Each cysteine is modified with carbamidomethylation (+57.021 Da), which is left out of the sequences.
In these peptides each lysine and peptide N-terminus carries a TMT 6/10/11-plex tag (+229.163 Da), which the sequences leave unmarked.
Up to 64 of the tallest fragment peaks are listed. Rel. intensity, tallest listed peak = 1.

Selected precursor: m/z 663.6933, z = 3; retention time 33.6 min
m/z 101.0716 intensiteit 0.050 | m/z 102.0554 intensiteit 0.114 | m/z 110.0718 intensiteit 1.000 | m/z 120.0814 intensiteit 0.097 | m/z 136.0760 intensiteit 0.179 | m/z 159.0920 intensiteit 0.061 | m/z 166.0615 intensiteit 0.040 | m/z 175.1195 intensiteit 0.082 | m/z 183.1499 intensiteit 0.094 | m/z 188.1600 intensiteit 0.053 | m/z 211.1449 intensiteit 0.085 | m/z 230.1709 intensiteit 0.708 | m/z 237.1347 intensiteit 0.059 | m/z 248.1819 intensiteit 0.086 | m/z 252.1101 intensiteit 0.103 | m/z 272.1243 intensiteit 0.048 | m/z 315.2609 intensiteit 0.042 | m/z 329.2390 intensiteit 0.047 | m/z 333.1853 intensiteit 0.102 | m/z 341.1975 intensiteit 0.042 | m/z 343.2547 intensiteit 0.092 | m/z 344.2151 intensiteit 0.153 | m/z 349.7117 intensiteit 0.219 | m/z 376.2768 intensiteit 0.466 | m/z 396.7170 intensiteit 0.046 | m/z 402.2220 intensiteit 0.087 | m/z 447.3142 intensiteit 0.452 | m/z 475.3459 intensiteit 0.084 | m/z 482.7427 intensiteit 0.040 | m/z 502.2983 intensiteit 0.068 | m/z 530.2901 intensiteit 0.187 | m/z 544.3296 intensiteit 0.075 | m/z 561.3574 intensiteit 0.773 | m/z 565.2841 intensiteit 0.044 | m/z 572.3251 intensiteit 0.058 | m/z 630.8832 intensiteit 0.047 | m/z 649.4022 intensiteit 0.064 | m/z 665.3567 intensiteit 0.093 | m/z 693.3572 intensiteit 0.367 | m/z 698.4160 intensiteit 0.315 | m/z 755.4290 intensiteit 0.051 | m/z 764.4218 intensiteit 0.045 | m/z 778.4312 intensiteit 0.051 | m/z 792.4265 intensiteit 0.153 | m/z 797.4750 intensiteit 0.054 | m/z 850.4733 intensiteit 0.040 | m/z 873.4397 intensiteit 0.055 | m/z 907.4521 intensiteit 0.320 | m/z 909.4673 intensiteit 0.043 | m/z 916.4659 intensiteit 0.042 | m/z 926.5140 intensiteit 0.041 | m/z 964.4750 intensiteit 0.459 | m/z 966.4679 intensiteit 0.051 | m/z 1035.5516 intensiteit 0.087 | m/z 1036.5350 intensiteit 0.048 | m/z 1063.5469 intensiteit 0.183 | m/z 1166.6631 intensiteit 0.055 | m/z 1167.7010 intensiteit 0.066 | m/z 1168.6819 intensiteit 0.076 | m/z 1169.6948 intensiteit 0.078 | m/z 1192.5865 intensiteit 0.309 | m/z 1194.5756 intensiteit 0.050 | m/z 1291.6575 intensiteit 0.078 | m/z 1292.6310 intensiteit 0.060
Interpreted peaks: 376.2768 [y(1)], 447.3142 [y(2)], 561.3574 [y(3)], 698.4160 [y(4)], 349.7117 [y(4)^2], 344.2151 [b(1)], 530.2901 [b(2)], 693.3572 [b(3)], 792.4265 [b(4)], 907.4521 [b(5)], 964.4750 [b(6)], 1063.5469 [b(7)], 1192.5865 [b(8)], 1291.6575 [b(9)], 544.3296 [y(3)-NH3], 341.1975 [y(4)-NH3^2], 502.2983 [a(2)], 665.3567 [a(3)], 1035.5516 [a(7)], 237.1347 [int. VH], 252.1101 [int. HN], 272.1243 [int. VDG], 102.0554 [immonium E], 110.0718 [immonium H], 136.0760 [immonium Y], 159.0920 [immonium W], 230.1709 [tag ion]
Shortlist:
- NWYVDGVEVHNAK (firm)
Modifications: only the fixed ones
Matched intensity: 76%
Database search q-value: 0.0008
Neutral mass: 1988.058 Da
Specificity: one end was not made by the enzyme
Order not fixed by the main ion series: none

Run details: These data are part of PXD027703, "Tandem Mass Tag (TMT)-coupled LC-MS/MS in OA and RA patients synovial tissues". Derived from Homo sapiens. The sample: run type: fraction series; material: synovial tissue; mixed groups: rheumatoid arthritis pools and osteoarthritis pools; extract: high pH reversed-phase peptide fraction. The enzyme used for digestion was trypsin. Mass spectrometer Q Exactive, fragmentation HCD.